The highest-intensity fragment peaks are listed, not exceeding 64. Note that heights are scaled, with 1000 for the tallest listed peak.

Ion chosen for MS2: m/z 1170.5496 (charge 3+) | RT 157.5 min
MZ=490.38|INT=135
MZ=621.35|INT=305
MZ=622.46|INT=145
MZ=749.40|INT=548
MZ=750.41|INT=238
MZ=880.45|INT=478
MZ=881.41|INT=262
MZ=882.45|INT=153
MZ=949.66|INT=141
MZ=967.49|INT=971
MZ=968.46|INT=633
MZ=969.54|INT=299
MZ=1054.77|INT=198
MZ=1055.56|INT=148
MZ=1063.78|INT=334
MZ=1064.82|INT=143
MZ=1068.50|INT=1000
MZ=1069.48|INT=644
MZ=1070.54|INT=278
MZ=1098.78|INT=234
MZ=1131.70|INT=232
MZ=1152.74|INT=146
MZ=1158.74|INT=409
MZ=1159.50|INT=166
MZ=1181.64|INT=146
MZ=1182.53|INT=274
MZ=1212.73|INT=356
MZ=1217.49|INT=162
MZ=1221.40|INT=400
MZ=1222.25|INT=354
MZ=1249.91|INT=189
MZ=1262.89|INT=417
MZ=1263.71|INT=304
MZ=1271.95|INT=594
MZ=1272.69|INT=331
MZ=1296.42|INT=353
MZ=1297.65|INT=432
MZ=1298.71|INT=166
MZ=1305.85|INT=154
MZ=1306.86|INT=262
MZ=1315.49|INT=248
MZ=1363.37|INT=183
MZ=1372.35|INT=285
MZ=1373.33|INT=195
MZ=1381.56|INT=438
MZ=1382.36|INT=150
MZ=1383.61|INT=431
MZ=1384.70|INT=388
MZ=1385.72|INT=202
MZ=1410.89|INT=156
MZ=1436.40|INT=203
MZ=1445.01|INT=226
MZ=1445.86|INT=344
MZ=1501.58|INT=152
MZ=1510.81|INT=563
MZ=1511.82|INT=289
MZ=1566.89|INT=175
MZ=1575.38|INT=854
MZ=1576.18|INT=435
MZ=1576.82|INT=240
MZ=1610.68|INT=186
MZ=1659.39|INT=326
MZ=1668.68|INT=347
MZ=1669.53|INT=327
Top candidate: GLATFSLTEDVLKDEYDDLSDLTSMQMESVR as its M+1 isotope
Confidence: 0.50
Next best: GLATFSLTEDVLKDEYDDLSDLTSMQ[Deamidated]MESVR 0.10
A deamidated peptide is hard to tell from a heavier isotope of the unmodified one.
Ions assigned (top candidate): y4+ or b5+ (490.38); y5+ (621.35); y5+ isotope (622.46); y6+ (749.40); y6+ isotope (750.41); y7+ (880.45); y7+ isotope (881.41); b17++ (949.66); y8+ (967.49); y8+ isotope (968.46); b19-H2O++ (1054.77); b19++ (1063.78); y9+ (1068.50); y9+ isotope (1069.48); y19++ (1131.70); y10+ (1181.64); b22++ (1221.40); b23++ (1271.95); b24++ (1315.49); y12+ (1383.61); y12+ isotope (1384.70); b26++ (1445.01)

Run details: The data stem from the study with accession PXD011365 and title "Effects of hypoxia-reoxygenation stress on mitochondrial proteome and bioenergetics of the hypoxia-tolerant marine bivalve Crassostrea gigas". Sample from Magallana gigas. Conditions of this sample: material: gill mitochondria; extract: phosphoprotein-enriched mitochondrial proteins. The sample was digested using trypsin. The experiment used CID for fragmentation. MS2 resolution: low (0.5 m/z tolerance).